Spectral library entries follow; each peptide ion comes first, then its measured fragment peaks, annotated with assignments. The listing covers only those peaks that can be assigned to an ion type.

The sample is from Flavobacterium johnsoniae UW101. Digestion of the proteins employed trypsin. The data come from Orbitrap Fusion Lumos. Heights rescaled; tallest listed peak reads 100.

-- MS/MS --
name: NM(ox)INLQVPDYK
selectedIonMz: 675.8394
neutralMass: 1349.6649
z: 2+
# mz, Height [%], annotation
129.102, 5, y1-H2O
130.086, 3, y1-NH3
136.075, 4, imm Y
147.112, 6, y1
198.087, 9, b2-CH4SO
213.087, 8, PD internal
228.134, 9, IN internal
233.132, 3, M(ox)I-CO internal
242.150, 3, LQ internal
245.059, 9, b2-NH3
261.126, 3, M(ox)I internal
262.085, 61, b2
292.165, 4, y2-H2O
310.176, 45, y2
341.218, 5, INL internal
356.193, 7, NLQ internal
358.144, 2, b3-NH3
375.169, 10, b3
376.150, 8, PDY internal
425.204, 5, y3
455.262, 5, NLQV internal
469.278, 4, INLQ internal
472.185, 4, b4-NH3
489.212, 5, b4
504.245, 9, y4-H2O
522.255, 100, y4
585.269, 4, b5-NH3
602.295, 8, b5
621.324, 19, y5
732.356, 8, y6-NH3
749.382, 10, y6
812.395, 3, b7-NH3
862.466, 11, y7
959.479, 5, y8-NH3
976.507, 27, y8
1089.590, 23, y9
Probability correct: 99%

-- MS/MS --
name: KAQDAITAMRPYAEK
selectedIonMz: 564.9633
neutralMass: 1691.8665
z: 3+
# mz, Height [%], annotation
147.113, 100, y1
258.145, 32, y2-H2O
315.131, 47, AQD internal
514.260, 31, b5
559.290, 35, precursor-NH3^3
559.624, 63, precursor-NH3^3+i
607.308, 43, y5
627.349, 32, b6
683.347, 55, y12^2
709.370, 41, b13^2
747.374, 37, y13^2
773.893, 38, b14^2
782.893, 69, y14^2
894.456, 51, y7
965.489, 54, y8
1066.534, 84, y9
Probability correct: 99%

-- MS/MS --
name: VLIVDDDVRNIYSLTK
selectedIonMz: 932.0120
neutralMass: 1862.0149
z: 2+
# mz, Height [%], annotation
185.164, 65, a2
213.159, 100, b2
230.148, 11, y2-H2O
248.160, 45, y2
251.102, 9, YS internal
326.242, 19, b3
361.243, 12, y3
448.276, 18, y4
611.337, 13, y5
769.398, 17, y13^2
858.961, 10, b15^2
1093.634, 43, y9
1208.651, 17, y10
1252.686, 19, b11
1323.683, 13, y11
1438.714, 28, y12
1537.786, 44, y13
1587.870, 22, a14
1615.867, 18, b14
1650.855, 18, y14
Probability correct: 99%